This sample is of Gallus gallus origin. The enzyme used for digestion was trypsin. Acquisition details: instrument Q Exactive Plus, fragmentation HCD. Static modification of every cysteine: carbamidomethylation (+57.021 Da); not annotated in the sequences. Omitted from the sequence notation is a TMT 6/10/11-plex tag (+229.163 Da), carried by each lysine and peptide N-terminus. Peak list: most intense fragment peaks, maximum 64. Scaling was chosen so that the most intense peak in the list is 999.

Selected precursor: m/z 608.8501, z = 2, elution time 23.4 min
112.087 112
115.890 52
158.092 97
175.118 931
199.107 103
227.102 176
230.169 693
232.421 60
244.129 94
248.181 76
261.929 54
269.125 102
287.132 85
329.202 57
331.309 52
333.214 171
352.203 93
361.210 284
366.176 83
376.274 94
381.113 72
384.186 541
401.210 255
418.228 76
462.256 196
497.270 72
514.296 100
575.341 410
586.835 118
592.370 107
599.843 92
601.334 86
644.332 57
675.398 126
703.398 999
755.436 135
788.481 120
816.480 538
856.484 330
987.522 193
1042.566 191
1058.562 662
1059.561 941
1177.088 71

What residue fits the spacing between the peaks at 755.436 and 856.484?
Peak-to-peak difference 101.048; matches threonine (T), residue mass 101.048.

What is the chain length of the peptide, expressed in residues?
Peptide length = 8 residues.

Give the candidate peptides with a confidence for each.
  MTLQLPER (confident)

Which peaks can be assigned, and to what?
112.09 immonium R-17
158.09 y1-17
175.12 y1
199.11 internal-PE-28
227.10 internal-PE
230.17 cleaved tag
287.13 y2-17
333.21 a1
361.21 b1
384.19 y3-17
401.21 y3
462.26 b2
497.27 y4-17
514.30 y4
575.34 b3
599.84 prec-18^2
675.40 a4
703.40 b4
755.44 y6
788.48 a5
816.48 b5
856.48 y7
1042.57 b7

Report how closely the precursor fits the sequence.
The computed m/z is 608.8497; the error is therefore +0.7 ppm.